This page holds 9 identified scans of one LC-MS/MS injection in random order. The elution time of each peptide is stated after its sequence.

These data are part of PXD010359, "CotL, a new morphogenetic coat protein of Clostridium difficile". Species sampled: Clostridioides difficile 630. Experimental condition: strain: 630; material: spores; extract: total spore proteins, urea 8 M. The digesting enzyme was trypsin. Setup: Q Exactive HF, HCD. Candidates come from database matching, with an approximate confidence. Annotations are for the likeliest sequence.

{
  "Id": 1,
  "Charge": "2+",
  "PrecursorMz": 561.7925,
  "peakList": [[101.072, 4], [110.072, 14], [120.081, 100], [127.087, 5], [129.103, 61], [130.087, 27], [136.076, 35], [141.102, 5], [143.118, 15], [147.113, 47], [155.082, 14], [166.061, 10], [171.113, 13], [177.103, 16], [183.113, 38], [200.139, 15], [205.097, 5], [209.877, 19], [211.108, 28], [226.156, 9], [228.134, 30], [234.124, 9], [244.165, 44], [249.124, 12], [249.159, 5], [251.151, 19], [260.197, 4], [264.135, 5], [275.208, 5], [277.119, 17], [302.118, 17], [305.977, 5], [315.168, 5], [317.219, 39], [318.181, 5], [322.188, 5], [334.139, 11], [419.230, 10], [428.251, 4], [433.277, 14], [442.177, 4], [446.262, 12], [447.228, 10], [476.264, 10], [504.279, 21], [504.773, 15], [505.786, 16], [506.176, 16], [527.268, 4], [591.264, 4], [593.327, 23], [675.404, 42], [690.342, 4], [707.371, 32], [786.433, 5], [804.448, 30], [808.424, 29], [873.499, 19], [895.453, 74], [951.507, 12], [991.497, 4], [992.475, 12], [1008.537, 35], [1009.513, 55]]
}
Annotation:
120.081: immonium F
129.103: y1-H2O
130.087: y1-NH3
143.118: int. GI-CO
147.113: y1
171.113: int. GI
200.139: a2
211.108: b2-NH3
228.134: b2
249.124: int. FE-CO
260.197: y2
277.119: int. FE
315.168: b3
317.219: y3
334.139: int. FEG
428.251: y4-H2O
446.262: y4
447.228: int. FEGI
593.327: y5
690.342: y6-NH3
707.371: y6
808.424: y7
895.453: y8
991.497: y9-H2O
992.475: y9-NH3
Putative peptide: LNSTNFEGIK
Confidence in the match: 99%
Elution time: 41.8 minutes

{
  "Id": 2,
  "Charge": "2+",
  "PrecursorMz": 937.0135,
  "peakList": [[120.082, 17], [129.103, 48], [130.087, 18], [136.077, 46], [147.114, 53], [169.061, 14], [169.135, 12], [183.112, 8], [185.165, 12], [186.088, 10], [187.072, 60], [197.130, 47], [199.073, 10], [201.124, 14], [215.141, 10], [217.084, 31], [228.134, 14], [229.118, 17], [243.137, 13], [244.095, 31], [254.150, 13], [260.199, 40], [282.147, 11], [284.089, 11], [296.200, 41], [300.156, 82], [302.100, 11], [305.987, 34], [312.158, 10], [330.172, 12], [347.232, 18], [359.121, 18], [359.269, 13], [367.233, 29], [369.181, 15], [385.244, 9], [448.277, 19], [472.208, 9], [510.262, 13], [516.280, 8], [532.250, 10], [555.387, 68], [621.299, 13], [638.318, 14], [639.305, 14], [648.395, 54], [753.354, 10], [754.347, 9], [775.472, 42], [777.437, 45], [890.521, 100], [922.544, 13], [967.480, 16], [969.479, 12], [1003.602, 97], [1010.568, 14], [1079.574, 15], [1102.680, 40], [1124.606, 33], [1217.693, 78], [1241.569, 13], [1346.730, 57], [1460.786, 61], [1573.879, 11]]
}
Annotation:
129.103: y1-H2O
130.087: y1-NH3
147.114: y1
169.061: b2-H2O
183.112: int. SI-H2O
187.072: b2
197.130: int. IT-H2O
199.073: int. ES-H2O
201.124: int. SI
215.141: int. IT
217.084: int. ES
228.134: int. LN
244.095: int. NE
260.199: y2
282.147: b3-H2O
300.156: b3
347.232: y3
359.121: int. NED
448.277: y4
472.208: int. LNED
510.262: b5-NH3
638.318: b6-H2O
639.305: b6-NH3
648.395: y6
753.354: b7-H2O
777.437: y7
890.521: y8
1003.602: y9
1079.574: b10-NH3
1102.680: y10
1217.693: y11
1346.730: y12
1460.786: y13
1573.879: y14
Putative peptide: EGLLNEDVILESITSIK
Confidence in the match: 99%
Elution time: 99.9 minutes

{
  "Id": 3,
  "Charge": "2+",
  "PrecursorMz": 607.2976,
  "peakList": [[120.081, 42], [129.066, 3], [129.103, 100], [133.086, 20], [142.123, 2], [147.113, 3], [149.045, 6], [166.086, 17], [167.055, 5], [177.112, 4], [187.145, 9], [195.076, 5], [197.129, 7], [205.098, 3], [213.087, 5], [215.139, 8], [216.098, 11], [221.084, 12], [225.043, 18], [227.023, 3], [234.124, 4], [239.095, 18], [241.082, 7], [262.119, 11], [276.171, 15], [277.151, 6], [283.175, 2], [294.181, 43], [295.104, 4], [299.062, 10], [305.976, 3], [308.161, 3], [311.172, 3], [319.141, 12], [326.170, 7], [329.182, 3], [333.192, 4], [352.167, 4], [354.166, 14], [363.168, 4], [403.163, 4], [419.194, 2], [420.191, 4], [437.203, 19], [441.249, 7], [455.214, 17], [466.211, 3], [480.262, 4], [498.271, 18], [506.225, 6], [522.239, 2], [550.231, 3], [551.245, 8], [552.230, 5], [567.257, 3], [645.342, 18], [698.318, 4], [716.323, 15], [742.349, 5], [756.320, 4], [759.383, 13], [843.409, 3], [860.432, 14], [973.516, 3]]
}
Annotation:
120.081: immonium F
166.086: y1
187.145: int. LT-CO
197.129: int. LT-H2O
205.098: int. FG
213.087: a2
215.139: int. LT
216.098: int. TN
234.124: int. NF-CO
241.082: b2
262.119: int. NF
276.171: y2-H2O
277.151: y2-NH3
294.181: y2
311.172: int. LTN-H2O
319.141: int. NFG
326.170: a3
329.182: int. LTN
333.192: int. GFK
352.167: int. FGF
354.166: b3
363.168: int. TNF
420.191: int. TNFG
437.203: b4-H2O
441.249: y3
455.214: b4
466.211: int. NFGF
480.262: y4-H2O
498.271: y4
551.245: b5-H2O
552.230: b5-NH3
645.342: y5
698.318: b6-H2O
716.323: b6
742.349: y6-NH3
756.320: b7-NH3
759.383: y6
843.409: y7-NH3
860.432: y7
973.516: y8
Putative peptide: [-17.0265]-QELTNFGFKF
Confidence in the match: 99%
Elution time: 96.4 minutes

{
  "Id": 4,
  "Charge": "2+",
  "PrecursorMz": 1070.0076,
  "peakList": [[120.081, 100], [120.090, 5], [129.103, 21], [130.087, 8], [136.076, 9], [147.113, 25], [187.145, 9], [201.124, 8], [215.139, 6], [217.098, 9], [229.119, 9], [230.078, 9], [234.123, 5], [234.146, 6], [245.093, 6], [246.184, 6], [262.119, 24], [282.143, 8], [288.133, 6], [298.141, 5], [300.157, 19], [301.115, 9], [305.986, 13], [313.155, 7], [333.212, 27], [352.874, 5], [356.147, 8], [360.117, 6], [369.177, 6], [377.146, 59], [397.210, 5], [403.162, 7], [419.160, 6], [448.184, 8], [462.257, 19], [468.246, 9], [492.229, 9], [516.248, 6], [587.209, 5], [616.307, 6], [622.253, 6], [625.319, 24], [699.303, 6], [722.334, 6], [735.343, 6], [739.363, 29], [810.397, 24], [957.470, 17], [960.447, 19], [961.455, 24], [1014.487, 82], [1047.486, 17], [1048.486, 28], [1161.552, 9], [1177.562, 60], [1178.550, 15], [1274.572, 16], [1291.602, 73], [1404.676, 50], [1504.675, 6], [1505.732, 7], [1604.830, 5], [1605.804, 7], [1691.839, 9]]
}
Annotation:
120.081: immonium F
129.103: y1-H2O
130.087: y1-NH3
136.076: immonium Y
147.113: y1
201.124: int. SL
230.078: int. ND
234.123: a2
245.093: b2-NH3
246.184: y2
262.119: b2
301.115: int. NDA
333.212: y3
360.117: b3-NH3
377.146: b3
448.184: b4
462.257: y4
622.253: b6
625.319: y5
722.334: y6-NH3
735.343: b7
739.363: y6
810.397: y7
957.470: y8
1014.487: y9
1177.562: y10
1274.572: y11-NH3
1291.602: y11
1404.676: y12
1691.839: y15
Putative peptide: FNDASSLLNYGFANYESVK
Confidence in the match: 99%
Elution time: 87.4 minutes

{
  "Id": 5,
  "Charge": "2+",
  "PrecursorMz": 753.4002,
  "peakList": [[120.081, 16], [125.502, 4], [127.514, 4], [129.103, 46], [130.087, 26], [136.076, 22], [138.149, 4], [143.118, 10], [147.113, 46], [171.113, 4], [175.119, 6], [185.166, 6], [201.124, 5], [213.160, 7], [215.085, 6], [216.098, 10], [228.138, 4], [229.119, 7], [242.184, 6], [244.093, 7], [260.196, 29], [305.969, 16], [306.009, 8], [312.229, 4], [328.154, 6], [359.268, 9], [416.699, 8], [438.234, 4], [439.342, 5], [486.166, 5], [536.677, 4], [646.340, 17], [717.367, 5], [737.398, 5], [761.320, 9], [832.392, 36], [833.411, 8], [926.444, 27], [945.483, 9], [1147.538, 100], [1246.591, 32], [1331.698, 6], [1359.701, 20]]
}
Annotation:
120.081: immonium F
129.103: y1-H2O
130.087: y1-NH3
147.113: y1
185.166: int. VL-CO
201.124: int. LS
213.160: int. VL
229.119: int. ID
260.196: y2
359.268: y3
416.699: b7(2+)
646.340: b5
717.367: b6
832.392: b7
945.483: b8
1147.538: b10
1246.591: b11
1331.698: a12
1359.701: b12
Putative peptide: FNRIDADLSDVLK
Confidence in the match: 99%
Elution time: 69.6 minutes

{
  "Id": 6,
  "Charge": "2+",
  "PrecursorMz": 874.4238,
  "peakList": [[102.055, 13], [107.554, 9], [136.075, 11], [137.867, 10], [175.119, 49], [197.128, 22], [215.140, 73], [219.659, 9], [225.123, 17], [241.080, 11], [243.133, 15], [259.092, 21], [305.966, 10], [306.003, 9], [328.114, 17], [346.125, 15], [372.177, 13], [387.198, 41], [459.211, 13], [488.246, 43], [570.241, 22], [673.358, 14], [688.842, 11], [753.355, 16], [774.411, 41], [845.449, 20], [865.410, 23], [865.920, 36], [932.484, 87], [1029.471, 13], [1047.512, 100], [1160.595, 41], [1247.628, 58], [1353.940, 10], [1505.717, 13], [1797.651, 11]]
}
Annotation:
102.055: a1
175.119: y1
215.140: a2
225.123: b2-H2O
241.080: int. EE-H2O
243.133: b2
259.092: int. EE
328.114: int. EES-H2O
346.125: int. EES
372.177: b3
387.198: y3
459.211: int. IEES
488.246: y4
570.241: b5-H2O
673.358: y6
688.842: y13(2+)
753.355: y14(2+)
774.411: y7
845.449: y8
865.410: p-H2O(2+)
865.920: p-NH3(2+)
932.484: y9
1047.512: y10
1160.595: y11
1247.628: y12
1505.717: y14
Putative peptide: EIEESIDSATGKTPDR
Confidence in the match: 99%
Elution time: 33.2 minutes

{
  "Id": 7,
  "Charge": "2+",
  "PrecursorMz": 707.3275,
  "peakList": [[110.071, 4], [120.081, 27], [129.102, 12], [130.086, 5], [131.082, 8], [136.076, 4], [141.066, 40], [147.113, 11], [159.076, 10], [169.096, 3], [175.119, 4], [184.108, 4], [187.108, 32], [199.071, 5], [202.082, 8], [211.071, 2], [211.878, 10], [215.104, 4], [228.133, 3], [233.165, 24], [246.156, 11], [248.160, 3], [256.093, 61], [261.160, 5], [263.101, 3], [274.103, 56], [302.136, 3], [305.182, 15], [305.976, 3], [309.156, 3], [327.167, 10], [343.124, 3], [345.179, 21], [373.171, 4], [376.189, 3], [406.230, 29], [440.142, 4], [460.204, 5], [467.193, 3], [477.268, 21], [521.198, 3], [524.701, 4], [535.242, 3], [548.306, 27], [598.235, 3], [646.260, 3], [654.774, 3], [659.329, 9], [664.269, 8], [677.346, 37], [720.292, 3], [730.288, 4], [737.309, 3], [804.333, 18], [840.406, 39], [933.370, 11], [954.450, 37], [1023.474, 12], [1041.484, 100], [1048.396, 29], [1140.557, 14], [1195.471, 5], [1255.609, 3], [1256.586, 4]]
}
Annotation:
129.102: y1-H2O
130.086: y1-NH3
131.082: a2
136.076: immonium Y
141.066: b2-H2O
147.113: y1
159.076: b2
169.096: int. VS-H2O
187.108: int. VS
202.082: int. SN
215.104: int. DV
248.160: y2
256.093: b3-H2O
274.103: b3
302.136: int. DVS
305.182: y3
345.179: a4
373.171: b4
406.230: y4
460.204: b5
477.268: y5
548.306: y6
659.329: y7-H2O
677.346: y7
737.309: b7
840.406: y8
954.450: y9
1023.474: y10-H2O
1041.484: y10
1140.557: y11
Putative peptide: GTDVSNYEAATGTK
Confidence in the match: 99%
Elution time: 28.1 minutes

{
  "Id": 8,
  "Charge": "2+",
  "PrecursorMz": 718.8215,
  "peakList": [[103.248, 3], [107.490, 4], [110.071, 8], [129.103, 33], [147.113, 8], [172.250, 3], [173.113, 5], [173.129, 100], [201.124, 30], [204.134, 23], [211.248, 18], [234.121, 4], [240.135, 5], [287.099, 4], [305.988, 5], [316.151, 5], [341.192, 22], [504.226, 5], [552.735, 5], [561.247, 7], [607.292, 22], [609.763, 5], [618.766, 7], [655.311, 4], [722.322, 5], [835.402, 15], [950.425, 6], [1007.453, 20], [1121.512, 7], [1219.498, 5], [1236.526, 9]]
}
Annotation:
110.071: immonium H
129.103: y1-H2O
147.113: y1
173.129: a2
201.124: b2
204.134: y2
287.099: int. DNG
316.151: b3
341.192: y3
504.226: y9(2+)
552.735: y10-NH3(2+)
561.247: y10(2+)
607.292: y5
609.763: y11-H2O(2+)
618.766: y11(2+)
722.322: y6
835.402: y7
950.425: y8
1007.453: y9
1121.512: y10
1219.498: y11-NH3
1236.526: y11
Putative peptide: SLDNGDLDHEHGK
Confidence in the match: 99%
Elution time: 17.1 minutes

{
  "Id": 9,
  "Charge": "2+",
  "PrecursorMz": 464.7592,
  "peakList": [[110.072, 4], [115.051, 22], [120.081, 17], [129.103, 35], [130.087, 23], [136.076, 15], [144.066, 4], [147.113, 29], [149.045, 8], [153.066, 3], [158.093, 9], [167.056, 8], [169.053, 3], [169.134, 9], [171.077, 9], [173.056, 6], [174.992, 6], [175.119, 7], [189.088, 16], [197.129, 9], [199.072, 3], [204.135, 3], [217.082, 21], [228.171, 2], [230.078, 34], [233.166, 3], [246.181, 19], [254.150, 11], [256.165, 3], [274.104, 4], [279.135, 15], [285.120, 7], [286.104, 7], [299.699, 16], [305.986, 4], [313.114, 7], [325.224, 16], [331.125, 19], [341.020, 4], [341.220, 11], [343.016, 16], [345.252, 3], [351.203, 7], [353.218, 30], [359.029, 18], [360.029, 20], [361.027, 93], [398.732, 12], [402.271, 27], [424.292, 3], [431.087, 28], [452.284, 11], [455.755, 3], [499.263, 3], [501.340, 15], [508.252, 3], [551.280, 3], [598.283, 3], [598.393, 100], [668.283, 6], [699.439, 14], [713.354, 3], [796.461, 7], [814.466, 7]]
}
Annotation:
115.051: b2
129.103: y1-H2O
130.087: y1-NH3
147.113: y1
169.134: int. PV-CO
173.056: int. GD
189.088: int. DT-CO
197.129: int. PV
199.072: int. DT-H2O
217.082: int. DT
228.171: y2-H2O
230.078: b3
246.181: y2
254.150: int. PVG
256.165: int. VGV
274.104: int. GDT
299.699: y6(2+)
313.114: b4-H2O
331.125: b4
341.220: y7-H2O(2+)
345.252: y3
353.218: int. PVGV
398.732: y8-H2O(2+)
402.271: y4
452.284: int. PVGVV
455.755: p-H2O(2+)
501.340: y5
598.393: y6
699.439: y7
796.461: y8-H2O
814.466: y8
Putative peptide: GGDTPVGVVK
Confidence in the match: 99%
Elution time: 29.9 minutes